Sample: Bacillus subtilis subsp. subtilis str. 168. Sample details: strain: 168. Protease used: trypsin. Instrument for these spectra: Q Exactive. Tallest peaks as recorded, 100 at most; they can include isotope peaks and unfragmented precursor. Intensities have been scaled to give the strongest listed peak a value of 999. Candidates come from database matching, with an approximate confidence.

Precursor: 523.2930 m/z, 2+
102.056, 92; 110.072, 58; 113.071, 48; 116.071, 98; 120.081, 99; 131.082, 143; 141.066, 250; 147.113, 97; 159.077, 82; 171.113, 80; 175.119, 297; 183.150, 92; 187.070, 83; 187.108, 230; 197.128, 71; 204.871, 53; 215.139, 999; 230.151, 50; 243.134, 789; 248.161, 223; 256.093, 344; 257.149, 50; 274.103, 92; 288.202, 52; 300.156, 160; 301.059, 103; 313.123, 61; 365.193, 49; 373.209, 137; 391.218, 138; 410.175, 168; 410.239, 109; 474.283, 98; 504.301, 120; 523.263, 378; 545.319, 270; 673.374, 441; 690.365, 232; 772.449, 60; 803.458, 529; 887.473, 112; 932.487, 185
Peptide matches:
1. IELGEIE[+14.0157]TK: 90%
Modifications: methylation on E7
Formula: C46H80N10O17
Mass error: +1.1 ppm
Cleavages seen: 7 of 8
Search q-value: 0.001
From protein: Surfactin synthase subunit 2 (srfAB, Q04747)
Measured neutral mass: 1044.571 Da
Matched peaks: 215.139 (a2), 243.134 (b2), 803.458 (y7), 690.365 (y6), 248.161 (y2), 932.487 (y8), 300.156 (internal-ELG), 391.218 (y3), 373.209 (y3-H2O), 504.301 (y4), 147.113 (y1), 102.056 (Imm-E), 187.070 (internal-GE), 159.077 (internal-GE-CO), 171.113 (internal-LG), 230.151 (y2-H2O), 257.149 (internal-IE[+14.0157])